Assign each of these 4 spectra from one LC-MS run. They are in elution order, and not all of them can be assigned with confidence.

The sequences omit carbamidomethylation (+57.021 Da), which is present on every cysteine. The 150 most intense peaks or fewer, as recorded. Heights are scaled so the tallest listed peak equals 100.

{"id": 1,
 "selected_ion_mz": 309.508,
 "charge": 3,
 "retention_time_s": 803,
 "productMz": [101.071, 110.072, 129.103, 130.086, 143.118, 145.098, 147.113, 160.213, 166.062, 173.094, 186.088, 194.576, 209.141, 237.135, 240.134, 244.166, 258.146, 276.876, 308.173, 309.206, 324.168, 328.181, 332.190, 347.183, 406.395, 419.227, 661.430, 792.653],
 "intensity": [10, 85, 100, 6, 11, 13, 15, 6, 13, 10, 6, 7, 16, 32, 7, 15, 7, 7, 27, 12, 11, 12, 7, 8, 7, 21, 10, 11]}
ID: TAVHVSGQK
Assignment confidence: probable
Fragment annotation: 101.07 immonium Q, 110.07 immonium H, 129.10 y1-H2O, 130.09 y1-NH3, 145.10 a2, 147.11 y1, 173.09 b2, 186.09 int. GQ, 209.14 int. VH-CO, 237.14 int. VH, 244.17 a3, 258.15 y2-NH3, 308.17 int. AVH, 324.17 int. HVS, 328.18 y6++, 332.19 y3, 419.23 y4

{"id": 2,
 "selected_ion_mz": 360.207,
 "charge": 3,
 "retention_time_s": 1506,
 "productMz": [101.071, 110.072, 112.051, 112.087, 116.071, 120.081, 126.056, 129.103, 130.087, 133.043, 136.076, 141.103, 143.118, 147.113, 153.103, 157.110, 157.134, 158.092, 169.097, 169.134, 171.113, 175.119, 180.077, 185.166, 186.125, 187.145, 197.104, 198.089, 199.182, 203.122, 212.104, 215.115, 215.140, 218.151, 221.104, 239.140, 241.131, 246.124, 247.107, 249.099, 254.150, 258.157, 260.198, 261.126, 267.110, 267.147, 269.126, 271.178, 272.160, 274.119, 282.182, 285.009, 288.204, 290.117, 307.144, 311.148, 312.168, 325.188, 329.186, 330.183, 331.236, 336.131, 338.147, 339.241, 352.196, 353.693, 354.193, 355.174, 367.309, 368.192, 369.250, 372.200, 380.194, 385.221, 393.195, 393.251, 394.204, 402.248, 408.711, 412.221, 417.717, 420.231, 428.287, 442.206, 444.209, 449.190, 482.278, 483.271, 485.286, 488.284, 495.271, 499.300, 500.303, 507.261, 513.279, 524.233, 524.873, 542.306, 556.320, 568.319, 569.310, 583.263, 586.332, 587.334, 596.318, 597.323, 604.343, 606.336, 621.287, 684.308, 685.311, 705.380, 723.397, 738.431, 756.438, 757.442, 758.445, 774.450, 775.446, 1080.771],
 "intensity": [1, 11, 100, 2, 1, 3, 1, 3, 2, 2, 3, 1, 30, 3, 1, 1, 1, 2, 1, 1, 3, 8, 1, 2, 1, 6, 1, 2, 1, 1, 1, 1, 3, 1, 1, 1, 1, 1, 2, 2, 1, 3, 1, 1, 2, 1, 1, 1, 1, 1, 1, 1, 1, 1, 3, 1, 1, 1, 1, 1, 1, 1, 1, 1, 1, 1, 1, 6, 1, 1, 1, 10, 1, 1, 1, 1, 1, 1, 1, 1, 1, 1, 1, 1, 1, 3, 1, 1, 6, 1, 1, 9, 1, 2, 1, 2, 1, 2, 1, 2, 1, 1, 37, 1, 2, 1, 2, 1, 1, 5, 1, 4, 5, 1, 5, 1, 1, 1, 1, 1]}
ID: ILEHSPNLR
Assignment confidence: likely
Fragment annotation: 110.07 immonium H, 112.09 immonium R-NH3, 157.11 y1-H2O, 158.09 y1-NH3, 175.12 y1, 199.18 a2, 271.18 y2-NH3, 288.20 y2, 325.19 int. PNL, 330.18 b6-H2O++, 380.19 int. LEH, 385.22 y3-NH3, 402.25 y3, 412.22 int. SPNL, 417.72 y7-H2O++, 482.28 y4-NH3, 483.27 y8++, 499.30 y4, 500.30 y4 isotope, 568.32 y5-H2O, 569.31 y5-NH3, 586.33 y5, 587.33 y5 isotope, 705.38 y6-H2O, 723.40 y6

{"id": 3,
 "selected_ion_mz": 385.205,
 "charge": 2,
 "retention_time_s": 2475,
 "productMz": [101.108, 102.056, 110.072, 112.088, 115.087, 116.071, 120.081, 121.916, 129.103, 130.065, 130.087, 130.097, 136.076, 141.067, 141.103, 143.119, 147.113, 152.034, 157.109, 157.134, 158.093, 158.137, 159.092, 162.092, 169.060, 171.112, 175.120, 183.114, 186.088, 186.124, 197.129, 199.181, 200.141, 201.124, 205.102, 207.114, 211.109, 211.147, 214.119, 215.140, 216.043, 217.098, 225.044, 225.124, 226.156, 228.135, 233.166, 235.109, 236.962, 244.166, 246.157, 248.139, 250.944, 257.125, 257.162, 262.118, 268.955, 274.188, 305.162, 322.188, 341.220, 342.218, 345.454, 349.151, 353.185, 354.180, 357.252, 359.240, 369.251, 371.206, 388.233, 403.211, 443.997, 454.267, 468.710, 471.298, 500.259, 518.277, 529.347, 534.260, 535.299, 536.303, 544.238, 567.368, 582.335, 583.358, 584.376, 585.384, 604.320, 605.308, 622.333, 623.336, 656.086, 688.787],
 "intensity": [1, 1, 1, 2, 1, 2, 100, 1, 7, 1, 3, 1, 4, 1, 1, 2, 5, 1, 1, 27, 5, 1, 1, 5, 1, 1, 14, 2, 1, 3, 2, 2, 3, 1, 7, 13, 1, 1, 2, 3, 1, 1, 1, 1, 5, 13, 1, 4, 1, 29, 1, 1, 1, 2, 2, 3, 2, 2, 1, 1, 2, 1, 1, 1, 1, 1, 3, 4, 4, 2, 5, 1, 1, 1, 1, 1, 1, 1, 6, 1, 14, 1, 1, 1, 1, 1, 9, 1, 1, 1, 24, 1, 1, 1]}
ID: unknown

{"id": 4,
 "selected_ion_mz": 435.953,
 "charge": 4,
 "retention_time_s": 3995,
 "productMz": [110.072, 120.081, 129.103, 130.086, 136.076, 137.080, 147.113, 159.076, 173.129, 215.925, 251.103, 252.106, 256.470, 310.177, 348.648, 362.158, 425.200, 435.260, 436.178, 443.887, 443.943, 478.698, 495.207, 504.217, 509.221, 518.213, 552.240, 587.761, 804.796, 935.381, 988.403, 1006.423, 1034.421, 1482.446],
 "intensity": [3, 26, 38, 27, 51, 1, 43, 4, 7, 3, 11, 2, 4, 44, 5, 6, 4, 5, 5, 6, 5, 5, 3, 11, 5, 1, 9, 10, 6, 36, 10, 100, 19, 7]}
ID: unidentified

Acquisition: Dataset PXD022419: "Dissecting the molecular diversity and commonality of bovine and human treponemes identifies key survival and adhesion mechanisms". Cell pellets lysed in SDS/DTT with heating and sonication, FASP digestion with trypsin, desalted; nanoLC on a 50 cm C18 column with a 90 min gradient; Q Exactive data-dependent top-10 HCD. Recorded for this sample: material: cell pellet. Proteins were subjected to digestion with trypsin. Source instrument: Q Exactive.